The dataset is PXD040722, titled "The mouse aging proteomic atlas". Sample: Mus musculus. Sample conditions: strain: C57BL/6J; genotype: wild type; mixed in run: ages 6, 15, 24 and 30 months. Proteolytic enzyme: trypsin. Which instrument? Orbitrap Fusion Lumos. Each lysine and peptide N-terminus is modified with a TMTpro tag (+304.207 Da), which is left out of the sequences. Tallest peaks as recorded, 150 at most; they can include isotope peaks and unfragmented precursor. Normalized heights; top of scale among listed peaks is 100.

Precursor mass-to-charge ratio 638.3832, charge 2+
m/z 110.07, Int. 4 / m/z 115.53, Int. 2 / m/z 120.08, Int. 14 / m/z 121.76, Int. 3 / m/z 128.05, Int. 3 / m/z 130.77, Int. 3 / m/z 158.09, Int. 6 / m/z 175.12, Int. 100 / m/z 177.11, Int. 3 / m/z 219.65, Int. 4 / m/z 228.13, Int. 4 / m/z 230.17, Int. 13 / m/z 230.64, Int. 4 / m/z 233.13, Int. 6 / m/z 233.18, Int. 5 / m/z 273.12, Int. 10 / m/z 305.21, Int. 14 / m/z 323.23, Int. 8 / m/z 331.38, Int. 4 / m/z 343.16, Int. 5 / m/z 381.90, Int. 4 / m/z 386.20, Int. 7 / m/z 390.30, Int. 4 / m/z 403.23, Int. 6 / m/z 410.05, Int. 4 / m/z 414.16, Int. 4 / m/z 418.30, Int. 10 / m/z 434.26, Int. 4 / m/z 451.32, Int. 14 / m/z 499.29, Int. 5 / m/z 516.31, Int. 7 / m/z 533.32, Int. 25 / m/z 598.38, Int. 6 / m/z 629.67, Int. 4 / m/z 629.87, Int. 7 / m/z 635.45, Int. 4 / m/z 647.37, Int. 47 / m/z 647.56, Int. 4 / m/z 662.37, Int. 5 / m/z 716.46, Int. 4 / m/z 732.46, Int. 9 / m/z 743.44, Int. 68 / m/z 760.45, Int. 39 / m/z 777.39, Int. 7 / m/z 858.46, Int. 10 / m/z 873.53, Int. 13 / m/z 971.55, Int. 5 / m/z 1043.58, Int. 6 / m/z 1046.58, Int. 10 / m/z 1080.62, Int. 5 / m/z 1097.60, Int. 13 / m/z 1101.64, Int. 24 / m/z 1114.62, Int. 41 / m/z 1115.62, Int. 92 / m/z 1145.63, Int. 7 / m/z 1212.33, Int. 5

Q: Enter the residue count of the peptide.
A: The peptide has 8 residues.

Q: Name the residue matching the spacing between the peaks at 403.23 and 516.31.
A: Gap: 113.08 | Match: leucine or isoleucine (L/I) | Residue mass: 113.08

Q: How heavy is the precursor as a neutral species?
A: A neutral mass of 1274.752 Da follows from (m/z − 1.00728) × 2.

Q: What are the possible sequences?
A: LDNILLDR
P(correct): 0.98

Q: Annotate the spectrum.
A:
mz,ion
175.12,y1
403.23,y3
516.31,y4
743.44,y6
858.46,y7
418.30,b1
533.32,b2
647.37,b3
760.45,b4
873.53,b5
1101.64,b7
158.09,y1-NH3
273.12,y2-NH3
386.20,y3-NH3
499.29,y4-NH3
390.30,a1
732.46,a4
629.87,prec-NH3++
228.13,int(NI)
343.16,int(DNI)
305.21,tag ion